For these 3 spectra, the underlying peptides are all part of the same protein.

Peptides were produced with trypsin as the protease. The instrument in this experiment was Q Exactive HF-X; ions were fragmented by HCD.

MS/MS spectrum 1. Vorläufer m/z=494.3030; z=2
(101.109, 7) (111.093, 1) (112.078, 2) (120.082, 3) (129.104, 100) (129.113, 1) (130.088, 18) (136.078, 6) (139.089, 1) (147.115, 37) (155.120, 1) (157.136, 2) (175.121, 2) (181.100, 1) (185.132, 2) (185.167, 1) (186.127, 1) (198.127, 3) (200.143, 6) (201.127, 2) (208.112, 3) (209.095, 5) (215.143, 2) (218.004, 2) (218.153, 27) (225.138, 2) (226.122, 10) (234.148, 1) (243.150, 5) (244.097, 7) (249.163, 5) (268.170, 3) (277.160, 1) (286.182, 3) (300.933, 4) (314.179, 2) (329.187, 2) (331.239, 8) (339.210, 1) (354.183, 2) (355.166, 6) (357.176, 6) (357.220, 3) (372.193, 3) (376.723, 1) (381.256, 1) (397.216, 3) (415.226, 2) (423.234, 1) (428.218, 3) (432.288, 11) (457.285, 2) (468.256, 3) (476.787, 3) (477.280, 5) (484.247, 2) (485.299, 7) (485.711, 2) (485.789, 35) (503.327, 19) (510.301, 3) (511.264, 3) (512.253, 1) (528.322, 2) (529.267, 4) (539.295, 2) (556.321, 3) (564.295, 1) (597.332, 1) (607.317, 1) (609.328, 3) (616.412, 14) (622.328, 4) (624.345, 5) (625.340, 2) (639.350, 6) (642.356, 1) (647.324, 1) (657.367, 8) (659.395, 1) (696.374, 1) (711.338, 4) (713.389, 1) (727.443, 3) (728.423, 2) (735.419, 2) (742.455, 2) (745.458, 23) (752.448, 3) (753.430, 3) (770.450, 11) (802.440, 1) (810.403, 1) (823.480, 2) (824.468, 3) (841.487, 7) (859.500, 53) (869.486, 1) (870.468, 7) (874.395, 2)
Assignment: KNEIATLAK
Confidence: confident, 99%
Could also be: n/a
Assignments: 129.104 [y1-H2O+], 859.500 [y8+], 147.115 [y1+], 485.789 [parent-NH3++], 218.153 [y2+], 745.458 [y7+], 503.327 [y5+], 130.088 [y1-NH3+], 616.412 [y6+], 770.450 [b7+], 432.288 [y4+], 226.122 [b2-NH3+], 657.367 [b6+], 331.239 [y3+], 841.487 [b8+], 244.097 [internal-NE], 485.299 [parent-H2O++], 101.109 [a1+], 639.350 [b6-H2O+], 200.143 [y2-H2O+], 355.166 [b3-NH3+], 243.150 [b2+], 468.256 [b4-NH3+], 372.193 [b3+], 357.220 [internal-ATLA], 268.170 [internal-IAT-H2O], 556.321 [b5+], 752.448 [b7-H2O+], 727.443 [y7-H2O+], 753.430 [b7-NH3+], 286.182 [internal-IAT], 824.468 [b8-NH3+], 428.218 [internal-NEIA], 528.322 [a5+], 157.136 [internal-IA-CO], 354.183 [b3-H2O+], 823.480 [b8-H2O+], 215.143 [internal-TL], 201.127 [y2-NH3+], 329.187 [b6++], 742.455 [a7+], 185.132 [internal-IA], 539.295 [b5-NH3+], 415.226 [internal-EIAT], 728.423 [y7-NH3+], 225.138 [b2-H2O+], 376.723 [b7-H2O++]

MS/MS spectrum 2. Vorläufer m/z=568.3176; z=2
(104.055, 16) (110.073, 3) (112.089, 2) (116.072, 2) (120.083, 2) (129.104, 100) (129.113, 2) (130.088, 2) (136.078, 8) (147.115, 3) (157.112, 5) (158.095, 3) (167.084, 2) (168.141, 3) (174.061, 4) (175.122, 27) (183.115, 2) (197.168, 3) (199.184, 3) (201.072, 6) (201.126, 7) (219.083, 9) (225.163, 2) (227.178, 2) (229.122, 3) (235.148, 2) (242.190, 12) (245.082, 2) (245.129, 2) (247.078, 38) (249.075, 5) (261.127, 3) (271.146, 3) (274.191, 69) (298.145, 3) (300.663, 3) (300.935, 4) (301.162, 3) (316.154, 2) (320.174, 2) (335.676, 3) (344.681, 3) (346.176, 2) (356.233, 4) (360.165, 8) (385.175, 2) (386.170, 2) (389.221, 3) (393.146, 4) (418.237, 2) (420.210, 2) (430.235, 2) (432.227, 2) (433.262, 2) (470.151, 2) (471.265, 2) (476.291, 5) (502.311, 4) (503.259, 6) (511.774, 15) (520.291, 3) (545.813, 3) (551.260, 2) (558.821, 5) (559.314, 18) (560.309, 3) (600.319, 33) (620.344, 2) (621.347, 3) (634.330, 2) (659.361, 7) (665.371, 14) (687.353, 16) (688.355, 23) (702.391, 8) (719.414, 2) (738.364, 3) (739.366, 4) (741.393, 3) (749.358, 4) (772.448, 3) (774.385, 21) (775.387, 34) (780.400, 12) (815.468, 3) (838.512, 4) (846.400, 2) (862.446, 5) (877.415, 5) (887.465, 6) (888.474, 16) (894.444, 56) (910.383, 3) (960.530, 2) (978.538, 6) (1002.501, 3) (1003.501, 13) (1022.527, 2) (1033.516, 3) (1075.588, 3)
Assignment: LKNDYIDVR
Confidence: confident, 99%
Could also be: n/a
Assignments: 274.191 [y2+], 894.444 [y7+], 175.122 [y1+], 559.314 [parent-H2O++], 511.774 [y8++], 665.371 [y5+], 242.190 [b2+], 780.400 [y6+], 136.078 [Imm-Y], 503.259 [y8-NH3++], 877.415 [y7-NH3+], 862.446 [b7+], 157.112 [y1-H2O+], 393.146 [internal-NDY], 356.233 [b3+], 502.311 [y4+], 158.095 [y1-NH3+], 389.221 [y3+], 112.089 [Imm-R-NH3], 634.330 [b5+], 471.265 [b4+], 225.163 [b2-NH3+]
Likely also present: MDLSSPAAADR, charge 2, m/z 567.28; its peaks: 247.078 [b2+], 360.165 [b3+], 432.227 [y4+], 600.319 [y6+], 687.353 [y7+], 774.385 [y8+], 887.465 [y9+], 1002.501 [y10+]

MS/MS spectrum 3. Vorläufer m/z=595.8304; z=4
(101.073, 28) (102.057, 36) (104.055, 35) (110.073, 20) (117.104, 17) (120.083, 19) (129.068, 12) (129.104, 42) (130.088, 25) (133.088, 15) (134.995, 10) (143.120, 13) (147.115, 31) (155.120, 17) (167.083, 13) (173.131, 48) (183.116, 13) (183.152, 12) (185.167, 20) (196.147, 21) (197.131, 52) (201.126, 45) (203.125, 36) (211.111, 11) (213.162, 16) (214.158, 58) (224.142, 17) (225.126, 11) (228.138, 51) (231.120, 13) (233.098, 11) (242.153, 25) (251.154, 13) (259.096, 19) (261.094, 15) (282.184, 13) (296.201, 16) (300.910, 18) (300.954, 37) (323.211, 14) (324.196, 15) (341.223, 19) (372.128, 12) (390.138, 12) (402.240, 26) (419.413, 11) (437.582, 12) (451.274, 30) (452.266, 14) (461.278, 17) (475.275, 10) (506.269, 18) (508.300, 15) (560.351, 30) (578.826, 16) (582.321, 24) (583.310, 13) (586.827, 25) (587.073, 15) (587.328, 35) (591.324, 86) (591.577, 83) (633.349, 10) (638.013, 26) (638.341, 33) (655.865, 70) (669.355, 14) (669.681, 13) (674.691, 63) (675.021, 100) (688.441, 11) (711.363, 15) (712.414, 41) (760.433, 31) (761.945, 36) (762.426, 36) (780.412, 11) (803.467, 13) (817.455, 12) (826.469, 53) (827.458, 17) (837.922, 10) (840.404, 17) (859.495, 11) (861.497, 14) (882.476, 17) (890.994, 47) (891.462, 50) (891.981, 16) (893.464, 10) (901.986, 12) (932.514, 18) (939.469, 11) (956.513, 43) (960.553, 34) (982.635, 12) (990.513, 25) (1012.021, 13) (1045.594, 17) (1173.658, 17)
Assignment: QLVQMEEVIHQLEDKVNSLK
Confidence: confident, 99%
Could also be: n/a
Assignments: 591.324 [parent-H2O++++], 591.577 [parent-NH3++++], 655.865 [y11++], 214.158 [a2+], 826.469 [y14++], 890.994 [y15++], 956.513 [y16++], 129.104 [y1-H2O+], 712.414 [y12++], 761.945 [y13++], 102.057 [Imm-E], 587.328 [y10++], 104.055 [Imm-M], 147.115 [y1+], 451.274 [b4-H2O+], 560.351 [y5+], 101.073 [a1+], 638.013 [y16+++], 402.240 [y7++], 130.088 [y1-NH3+], 242.153 [b2+], 582.321 [b5-H2O+], 110.073 [Imm-H], 341.223 [b3+], 932.514 [y8+], 840.404 [b7-H2O+], 882.476 [y15-NH3++], 224.142 [b2-H2O+], 1045.594 [y9+], 461.278 [y4+], 1173.658 [y10+], 578.826 [y10-NH3++], 324.196 [b3-NH3+], 508.300 [y13+++], 711.363 [b6-H2O+], 323.211 [b3-H2O+], 803.467 [y7+], 583.310 [b5-NH3+], 1012.021 [y17-NH3++], 901.986 [b15-H2O++], 390.138 [internal-MEE], 372.128 [internal-MEE-H2O], 817.455 [y14-H2O++], 437.582 [y11+++], 225.126 [b2-NH3+], 688.441 [y6+], 780.412 [b13-H2O++], 939.469 [b8-H2O+], 837.922 [b14-H2O++], 475.275 [y12+++]

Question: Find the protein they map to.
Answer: Chromosome partition protein Smc (smc, A0A2X0QQ28, Brochothrix thermosphacta).

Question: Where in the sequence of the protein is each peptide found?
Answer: LKNDYIDVR (381-389), KNEIATLAK (676-684), QLVQMEEVIHQLEDKVNSLK (685-704).

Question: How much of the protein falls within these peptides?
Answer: Sequence coverage is 3% (38 of 1187 residues).